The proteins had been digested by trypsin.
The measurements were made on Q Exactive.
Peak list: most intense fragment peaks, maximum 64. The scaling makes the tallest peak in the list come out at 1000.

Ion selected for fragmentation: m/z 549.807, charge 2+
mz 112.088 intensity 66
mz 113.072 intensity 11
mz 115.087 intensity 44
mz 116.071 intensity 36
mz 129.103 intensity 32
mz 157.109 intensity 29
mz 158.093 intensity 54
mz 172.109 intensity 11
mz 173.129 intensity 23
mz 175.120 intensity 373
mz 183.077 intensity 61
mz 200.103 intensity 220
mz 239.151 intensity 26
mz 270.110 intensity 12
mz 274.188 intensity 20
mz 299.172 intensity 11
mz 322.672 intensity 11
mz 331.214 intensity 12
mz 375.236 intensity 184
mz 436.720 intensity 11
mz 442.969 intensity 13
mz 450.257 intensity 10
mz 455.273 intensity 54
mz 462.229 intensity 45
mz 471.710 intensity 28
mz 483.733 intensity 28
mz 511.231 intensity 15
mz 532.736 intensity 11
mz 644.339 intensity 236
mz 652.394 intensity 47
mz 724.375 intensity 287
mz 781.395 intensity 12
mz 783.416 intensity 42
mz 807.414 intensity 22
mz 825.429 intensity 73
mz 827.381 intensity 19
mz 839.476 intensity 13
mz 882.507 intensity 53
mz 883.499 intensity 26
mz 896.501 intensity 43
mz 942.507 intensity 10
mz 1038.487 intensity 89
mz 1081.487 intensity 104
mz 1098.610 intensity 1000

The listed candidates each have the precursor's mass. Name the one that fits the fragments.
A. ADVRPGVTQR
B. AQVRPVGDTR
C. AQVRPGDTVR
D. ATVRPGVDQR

C
Matched b and y ions stand at 1 for A, 7 for B, 11 for C and 1 for D.

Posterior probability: 99%
Fragment annotation: 112.09: immonium R-NH3, 157.11: y1-H2O, 158.09: y1-NH3, 172.11: a2, 175.12: y1, 183.08: b2-NH3, 200.10: b2, 270.11: internal-PGD, 274.19: y2, 299.17: b3, 322.67: y6++, 375.24: y3, 450.26: y8++, 455.27: b4, 644.34: y6, 724.38: b7, 783.42: y7-NH3, 807.41: b8-H2O, 825.43: b8, 1098.61: precursor